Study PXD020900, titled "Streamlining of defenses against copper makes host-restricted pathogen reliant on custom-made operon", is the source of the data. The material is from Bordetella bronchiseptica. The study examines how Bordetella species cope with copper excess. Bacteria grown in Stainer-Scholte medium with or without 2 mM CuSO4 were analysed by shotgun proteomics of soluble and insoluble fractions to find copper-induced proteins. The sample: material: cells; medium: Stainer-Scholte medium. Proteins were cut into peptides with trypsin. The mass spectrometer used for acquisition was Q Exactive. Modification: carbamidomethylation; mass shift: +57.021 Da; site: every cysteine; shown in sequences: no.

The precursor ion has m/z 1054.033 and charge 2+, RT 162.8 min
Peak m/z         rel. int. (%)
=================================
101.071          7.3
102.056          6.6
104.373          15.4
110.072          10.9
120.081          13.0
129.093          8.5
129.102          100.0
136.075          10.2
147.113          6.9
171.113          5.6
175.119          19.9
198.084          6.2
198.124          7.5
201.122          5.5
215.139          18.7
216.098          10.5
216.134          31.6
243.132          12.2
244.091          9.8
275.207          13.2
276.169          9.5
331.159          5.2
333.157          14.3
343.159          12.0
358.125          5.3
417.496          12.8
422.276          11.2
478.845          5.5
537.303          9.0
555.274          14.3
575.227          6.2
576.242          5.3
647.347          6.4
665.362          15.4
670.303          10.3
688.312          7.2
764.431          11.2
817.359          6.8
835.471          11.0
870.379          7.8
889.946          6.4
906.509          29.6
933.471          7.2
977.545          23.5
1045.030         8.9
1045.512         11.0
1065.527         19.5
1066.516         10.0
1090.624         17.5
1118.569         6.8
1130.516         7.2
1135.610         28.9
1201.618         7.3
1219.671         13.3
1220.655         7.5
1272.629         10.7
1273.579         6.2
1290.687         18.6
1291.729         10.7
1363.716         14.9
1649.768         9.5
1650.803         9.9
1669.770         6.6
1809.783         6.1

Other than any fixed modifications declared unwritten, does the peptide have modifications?
None to report.

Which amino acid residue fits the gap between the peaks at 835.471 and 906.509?
The gap amounts to 71.038; the matching residue is alanine (A) at residue mass 71.037.

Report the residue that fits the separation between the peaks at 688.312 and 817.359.
Between the peaks lies a gap of 129.047, matching glutamate (E), for which the residue mass is 129.043.

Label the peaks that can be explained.
101.071  imm(Q)
102.056  a1
120.081  imm(F)
129.102  y1-H2O
147.113  y1
215.139  a2
243.132  b2
275.207  y2
331.159  internal-SKD
343.159  internal-VQD
422.276  y3
537.303  y4
555.274  b5-H2O
647.347  y5-H2O
665.362  y5
670.303  b6-H2O
688.312  b6
764.431  y6
817.359  b7
835.471  y7
870.379  b8-H2O
906.509  y8
977.545  y9
1045.030  precursor-H2O++
1045.512  precursor-NH3++
1090.624  y10
1130.516  b10
1219.671  y11
1290.687  y12

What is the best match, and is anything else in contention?
ELSKDDEAELAAAVQDFKK (confident, 99%)

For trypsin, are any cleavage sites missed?
2 altogether: after K4 and K18.